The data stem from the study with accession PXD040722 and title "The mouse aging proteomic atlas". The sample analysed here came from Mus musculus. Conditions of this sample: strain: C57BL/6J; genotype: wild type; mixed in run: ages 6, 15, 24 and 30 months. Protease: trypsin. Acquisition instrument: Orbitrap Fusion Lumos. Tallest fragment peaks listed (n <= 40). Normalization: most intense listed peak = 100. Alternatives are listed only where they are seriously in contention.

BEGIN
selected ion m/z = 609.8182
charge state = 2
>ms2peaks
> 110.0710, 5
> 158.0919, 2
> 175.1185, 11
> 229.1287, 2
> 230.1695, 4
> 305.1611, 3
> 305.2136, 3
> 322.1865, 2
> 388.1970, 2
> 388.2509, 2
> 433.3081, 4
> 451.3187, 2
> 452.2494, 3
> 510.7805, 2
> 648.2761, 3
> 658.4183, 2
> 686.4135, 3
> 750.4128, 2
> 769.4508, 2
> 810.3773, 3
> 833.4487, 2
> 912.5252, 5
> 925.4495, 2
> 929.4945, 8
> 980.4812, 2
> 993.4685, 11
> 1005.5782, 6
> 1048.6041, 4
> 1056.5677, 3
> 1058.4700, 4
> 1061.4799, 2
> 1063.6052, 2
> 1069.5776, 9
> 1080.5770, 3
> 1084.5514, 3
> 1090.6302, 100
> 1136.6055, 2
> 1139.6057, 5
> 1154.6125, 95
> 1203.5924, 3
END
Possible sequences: {"[TMTpro]-M[Oxidation]QGLM[Oxidation]FR": "good, 90%"}
PTMs: a TMTpro tag on the N-terminus, oxidation on M1 and oxidation on M5; Elemental formula: C46[13C]7H88N12[15N]2O14S2; Calculated mass: 1217.6221 Da; Backbone bonds with an ion: 4 of 6; Source protein: Protein FAM136A (Fam136a, Q9CR98); Location: 28-34; Species: Mus musculus; Order taken from the database: Q2-L4
Annotated peaks:
ion	m/z
y1-17	158.0919
y1	175.1185
y2-17	305.1611
whole tag	305.2136
y2	322.1865
b1	452.2494
b4-64	686.4135
b4	750.4128
b5-64	833.4487